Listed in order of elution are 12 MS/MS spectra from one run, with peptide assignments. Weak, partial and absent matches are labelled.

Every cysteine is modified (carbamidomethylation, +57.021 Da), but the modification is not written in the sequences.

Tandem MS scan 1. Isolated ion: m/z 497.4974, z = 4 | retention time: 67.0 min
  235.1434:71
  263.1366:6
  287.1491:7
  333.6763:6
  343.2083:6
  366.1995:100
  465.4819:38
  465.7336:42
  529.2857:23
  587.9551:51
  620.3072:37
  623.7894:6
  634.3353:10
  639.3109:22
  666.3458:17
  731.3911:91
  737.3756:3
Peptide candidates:
  AGPYRPVGEGEHAHWAPR, probability 0.90
Modified residues: none
Explained intensity: 47%
Protein's organism: Pseudomonas putida
Precursor neutral mass: 1985.960 Da
Stretches of unproven order: Y4-V7, G8-H12, A16-R18
Identified fragments:
y15+++: 587.9551
y16++++ iso1: 465.7336
y16++++: 465.4819
y16+++: 620.3072
y4: 529.2857
y17+++: 639.3109
y5: 666.3458
y11++: 623.7894
y5++: 333.6763
y3: 343.2083
y6: 737.3756

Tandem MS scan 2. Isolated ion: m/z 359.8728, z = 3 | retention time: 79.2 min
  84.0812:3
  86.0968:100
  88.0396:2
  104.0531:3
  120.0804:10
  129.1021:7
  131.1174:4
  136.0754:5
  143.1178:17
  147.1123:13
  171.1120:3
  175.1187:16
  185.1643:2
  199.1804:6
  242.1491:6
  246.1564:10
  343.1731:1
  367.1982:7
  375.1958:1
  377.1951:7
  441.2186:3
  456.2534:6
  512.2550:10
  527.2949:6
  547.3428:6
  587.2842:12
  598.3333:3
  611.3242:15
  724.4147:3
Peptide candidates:
  ARDLAALGYK, probability 0.99
Modified residues: none
Explained intensity: 61%
Protein's organism: Pseudomonas putida
Precursor neutral mass: 1076.597 Da
Stretches of unproven order: A1-D3, G8-Y9
Identified fragments:
L/I immonium: 86.0968
LG-CO internal: 143.1178
y1: 147.1123
y3: 367.1982
y1-H2O: 129.1021
b5: 527.2949
b4: 456.2534
Y immonium: 136.0754
b6: 598.3333
LG internal: 171.1120
K-NH3 immonium: 84.0812
D immonium: 88.0396
b3: 343.1731
Further peaks fit a co-eluting peptide: LQIIVAHER (3+, m/z 360.22): y1 175.1187, b2 242.1491, y3 441.2186, y4 512.2550, y5 611.3242, y6 724.4147

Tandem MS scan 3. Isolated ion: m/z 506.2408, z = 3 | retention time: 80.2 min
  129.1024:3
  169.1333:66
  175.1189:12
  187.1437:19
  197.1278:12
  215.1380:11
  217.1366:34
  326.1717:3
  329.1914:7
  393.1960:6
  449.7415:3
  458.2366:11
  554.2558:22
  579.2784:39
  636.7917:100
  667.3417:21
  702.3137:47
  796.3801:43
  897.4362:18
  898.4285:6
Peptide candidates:
  LMDGELERDEGPR, probability 0.99
Modified residues: none
Explained intensity: 52%
Protein's organism: Pseudomonas putida
Precursor neutral mass: 1515.701 Da
Stretches of unproven order: G4-D9, G11-P12
Identified fragments:
y11++: 636.7917
y12++: 702.3137
y10++: 579.2784
a2: 217.1366
y1: 175.1189
y4: 458.2366
y3: 329.1914

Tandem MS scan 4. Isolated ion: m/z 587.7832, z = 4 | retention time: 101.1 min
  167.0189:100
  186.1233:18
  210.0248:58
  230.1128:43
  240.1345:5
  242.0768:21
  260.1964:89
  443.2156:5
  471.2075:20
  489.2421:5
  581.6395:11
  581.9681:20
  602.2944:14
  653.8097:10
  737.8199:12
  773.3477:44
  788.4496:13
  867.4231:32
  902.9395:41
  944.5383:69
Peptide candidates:
  GSDANVAGTSNGKEWERDVDIK, probability 0.60
  something unlisted, probability 0.40
Precursor neutral mass: 2347.104 Da
Identified fragments:
y2: 260.1964
b9: 773.3477
AGT internal: 230.1128
y16++: 902.9395
y15++: 867.4231
b3-H2O: 242.0768
GK internal: 186.1233
y16+++: 602.2944
b15++: 737.8199

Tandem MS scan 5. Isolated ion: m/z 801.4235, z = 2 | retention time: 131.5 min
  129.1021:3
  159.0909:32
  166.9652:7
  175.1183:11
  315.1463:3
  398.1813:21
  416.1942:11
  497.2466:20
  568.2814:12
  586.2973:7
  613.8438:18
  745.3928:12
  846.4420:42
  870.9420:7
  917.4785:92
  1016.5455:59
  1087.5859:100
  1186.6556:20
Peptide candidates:
  AGWTVAVATNQSGIAR, probability 0.99
Modified residues: none
Explained intensity: 93%
Protein's organism: Pseudomonas putida
Precursor neutral mass: 1600.832 Da
Stretches of unproven order: A1-W3, N10-A15
Identified fragments:
y11: 1087.5859
y9: 917.4785
y10: 1016.5455
y8: 846.4420
W immonium: 159.0909
b4-H2O: 398.1813
y12: 1186.6556
b5-H2O: 497.2466
y7: 745.3928
b6-H2O: 568.2814
y1: 175.1183
b4: 416.1942
b6: 586.2973
b3: 315.1463

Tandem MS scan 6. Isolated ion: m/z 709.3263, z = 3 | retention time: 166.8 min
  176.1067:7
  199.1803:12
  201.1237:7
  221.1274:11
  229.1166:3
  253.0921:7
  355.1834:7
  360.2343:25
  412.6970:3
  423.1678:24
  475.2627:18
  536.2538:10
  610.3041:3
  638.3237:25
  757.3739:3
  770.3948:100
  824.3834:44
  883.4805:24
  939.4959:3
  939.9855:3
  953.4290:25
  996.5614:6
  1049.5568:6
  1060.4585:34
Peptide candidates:
  IIDHMFMDGLEDAYDKGR, probability 0.99
Modified residues: none
Explained intensity: 53%
Protein's organism: Pseudomonas putida
Precursor neutral mass: 2124.957 Da
Stretches of unproven order: I1-M5, M7-G9, K16-R18
Identified fragments:
y7: 824.3834
b9: 1060.4585
y3: 360.2343
y8: 953.4290
y5: 638.3237
y4: 475.2627
a2: 199.1803
DH internal: 253.0921
y6++: 355.1834
ID-CO internal: 201.1237
y7++: 412.6970
ID internal: 229.1166
b6: 757.3739
b5: 610.3041
Further peaks fit a co-eluting peptide: YMQILPPQLCR (2+, m/z 709.87): b3 423.1678, b4 536.2538, y6 770.3948, y7 883.4805, y8 996.5614

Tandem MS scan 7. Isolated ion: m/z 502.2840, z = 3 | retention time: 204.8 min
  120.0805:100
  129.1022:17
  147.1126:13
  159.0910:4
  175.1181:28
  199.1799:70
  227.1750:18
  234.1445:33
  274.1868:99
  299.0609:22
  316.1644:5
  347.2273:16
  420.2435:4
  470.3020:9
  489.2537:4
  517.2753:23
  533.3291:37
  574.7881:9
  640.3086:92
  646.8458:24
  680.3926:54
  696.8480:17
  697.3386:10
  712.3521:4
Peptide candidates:
  LLANADNIFSVISK, probability 0.99
Modified residues: none
Explained intensity: 50%
Protein's organism: Pseudomonas putida
Precursor neutral mass: 1503.830 Da
Stretches of unproven order: A3-I8, S10-V11
Identified fragments:
F immonium: 120.0805
a2: 199.1799
y6: 680.3926
y5: 533.3291
y2: 234.1445
b2: 227.1750
y1-H2O: 129.1022
y3: 347.2273
y1: 147.1126

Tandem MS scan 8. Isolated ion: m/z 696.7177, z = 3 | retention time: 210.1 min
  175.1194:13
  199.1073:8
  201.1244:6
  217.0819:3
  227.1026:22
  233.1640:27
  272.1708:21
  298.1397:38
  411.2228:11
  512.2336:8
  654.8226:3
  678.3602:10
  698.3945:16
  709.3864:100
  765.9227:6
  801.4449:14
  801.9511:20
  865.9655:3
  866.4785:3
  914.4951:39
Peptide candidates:
  FIPEALPLFAPNVNSFRR, probability 0.90
Modified residues: none
Explained intensity: 81%
Protein's organism: Pseudomonas putida
Precursor neutral mass: 2087.131 Da
Stretches of unproven order: F1-I2, P7-R17
Identified fragments:
y12++: 709.3864
y16++: 914.4951
PEA internal: 298.1397
a2: 233.1640
PE internal: 227.1026
y14++ iso1: 801.9511
y14++: 801.4449
y1: 175.1194
IPEA internal: 411.2228
PE-CO internal: 199.1073
y13++: 765.9227
y15++: 865.9655

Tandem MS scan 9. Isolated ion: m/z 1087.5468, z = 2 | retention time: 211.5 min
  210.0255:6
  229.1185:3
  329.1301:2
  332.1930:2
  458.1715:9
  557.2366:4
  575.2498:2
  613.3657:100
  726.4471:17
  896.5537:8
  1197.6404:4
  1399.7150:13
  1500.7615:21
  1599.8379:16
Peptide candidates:
  VECSVVTSDWDGIIPALNAK, probability 0.90
Modified residues: only the fixed ones
Explained intensity: 96%
Protein's organism: Pseudomonas putida
Precursor neutral mass: 2173.079 Da
Stretches of unproven order: V1-E2, C3-V5, S8-D9, W10-D11, G12-I13, P15-L17, N18-K20
Identified fragments:
y6: 613.3657
y14: 1500.7615
y7: 726.4471
y15: 1599.8379
y13: 1399.7150
b4-H2O: 458.1715
y9: 896.5537
y11: 1197.6404
b5-H2O: 557.2366
b2: 229.1185
y3: 332.1930
b5: 575.2498

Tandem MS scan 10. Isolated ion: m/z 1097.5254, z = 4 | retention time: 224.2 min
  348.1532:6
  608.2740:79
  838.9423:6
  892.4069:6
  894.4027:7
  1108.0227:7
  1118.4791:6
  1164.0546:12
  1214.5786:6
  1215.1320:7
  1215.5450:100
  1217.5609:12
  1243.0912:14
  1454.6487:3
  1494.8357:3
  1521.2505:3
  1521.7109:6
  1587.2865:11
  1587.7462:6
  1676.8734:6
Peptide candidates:
  WSVSYRDPYYHPALSLDYLTGPYGGLSLPPEPEYCAPR, probability 0.60
  something unlisted, probability 0.40
Precursor neutral mass: 4386.072 Da
Identified fragments:
y10: 1215.5450
y10++: 608.2740
b21++: 1243.0912
b19++: 1164.0546
y22-H2O++: 1217.5609
b7: 894.4027
b20++: 1214.5786
y7: 892.4069
b27-NH3++: 1521.7109
y9: 1118.4791
b11: 1454.6487
b27-H2O++: 1521.2505

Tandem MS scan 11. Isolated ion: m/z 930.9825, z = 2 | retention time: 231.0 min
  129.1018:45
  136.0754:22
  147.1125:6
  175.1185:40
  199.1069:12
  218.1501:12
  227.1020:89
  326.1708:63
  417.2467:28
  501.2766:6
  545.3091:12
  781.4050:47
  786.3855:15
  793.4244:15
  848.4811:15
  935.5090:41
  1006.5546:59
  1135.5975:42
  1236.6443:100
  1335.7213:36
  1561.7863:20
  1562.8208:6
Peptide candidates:
  ADLPEVTEASGALFEALK, probability 0.90
Modified residues: none
Explained intensity: 79%
Protein's organism: Pseudomonas putida
Precursor neutral mass: 1859.950 Da
Stretches of unproven order: A1-L3, P4-E5, G11-L17
Identified fragments:
y12: 1236.6443
PE internal: 227.1020
DLP internal: 326.1708
y10: 1006.5546
y15++: 781.4050
y1-H2O: 129.1018
y11: 1135.5975
y9: 935.5090
y13: 1335.7213
y15: 1561.7863
y8: 848.4811
PE-CO internal: 199.1069
y1: 147.1125

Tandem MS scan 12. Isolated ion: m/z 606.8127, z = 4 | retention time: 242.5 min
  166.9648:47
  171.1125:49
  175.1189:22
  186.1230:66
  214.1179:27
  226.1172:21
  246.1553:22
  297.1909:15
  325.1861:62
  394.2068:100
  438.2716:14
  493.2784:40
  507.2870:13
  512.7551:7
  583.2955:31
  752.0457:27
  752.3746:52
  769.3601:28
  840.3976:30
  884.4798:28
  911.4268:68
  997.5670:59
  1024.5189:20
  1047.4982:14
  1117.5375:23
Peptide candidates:
  GIAEELRQDGFAILAAADHAEAR, probability 0.90
Modified residues: none
Explained intensity: 43%
Protein's organism: Pseudomonas putida
Precursor neutral mass: 2423.222 Da
Stretches of unproven order: G1-I2, A3-I13, A17-D18, H19-E21
Identified fragments:
y9: 911.4268
y21+++ iso1: 752.3746
b2: 171.1125
y5: 583.2955
y8: 840.3976
y7: 769.3601
AAA internal: 214.1179
y21+++: 752.0457
y1: 175.1189
y2: 246.1553
y10: 1024.5189
y10++: 512.7551

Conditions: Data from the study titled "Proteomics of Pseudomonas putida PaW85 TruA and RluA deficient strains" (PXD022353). Sample from Pseudomonas putida KT2440. Sample details: strain: PaW85 (KT2440 isogenic); material: whole cells; genotype: rluA deletion; medium: M9 glucose + casamino acids; time: mid-log phase. Proteolysis: trypsin. Recorded on LTQ Orbitrap XL.